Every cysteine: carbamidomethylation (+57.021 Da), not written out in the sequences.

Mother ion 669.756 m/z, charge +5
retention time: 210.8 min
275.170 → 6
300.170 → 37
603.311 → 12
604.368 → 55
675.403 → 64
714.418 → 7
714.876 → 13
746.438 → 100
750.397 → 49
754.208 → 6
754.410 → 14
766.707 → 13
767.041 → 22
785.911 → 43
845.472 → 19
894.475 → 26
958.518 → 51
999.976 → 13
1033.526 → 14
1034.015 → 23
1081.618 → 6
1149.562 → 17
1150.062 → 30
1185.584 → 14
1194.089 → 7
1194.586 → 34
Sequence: LWLEEGGAKPAFVSGHSLGEYSALVAAGSISLK (prob. 45%); alternatively LWLEEGGAKPAFVSGHSLGEYSALVAAGSLSLK (prob. 15%)
Peak identities (top candidate):
- 300.170: b2
- 604.368: y6
- 675.403: y7
- 746.438: y8
- 1033.526: b20++
- 1149.562: b22-H2O++
- 1150.062: b22-NH3++
- 1185.584: b23-NH3++
- 1194.089: b23++

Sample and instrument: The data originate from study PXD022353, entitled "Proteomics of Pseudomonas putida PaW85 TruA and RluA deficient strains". The sample was sourced from Pseudomonas putida KT2440. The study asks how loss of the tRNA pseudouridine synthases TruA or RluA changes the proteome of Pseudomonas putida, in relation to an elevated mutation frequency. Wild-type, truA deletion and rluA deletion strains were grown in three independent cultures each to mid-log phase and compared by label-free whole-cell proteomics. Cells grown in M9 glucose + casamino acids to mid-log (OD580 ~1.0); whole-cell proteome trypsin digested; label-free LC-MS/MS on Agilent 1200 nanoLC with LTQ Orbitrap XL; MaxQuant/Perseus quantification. Experimental condition: strain: PaW85 (KT2440 isogenic); material: whole cells; genotype: wild type; medium: M9 glucose + casamino acids; time: mid-log phase. The proteins had been digested by trypsin. Which instrument? LTQ Orbitrap XL.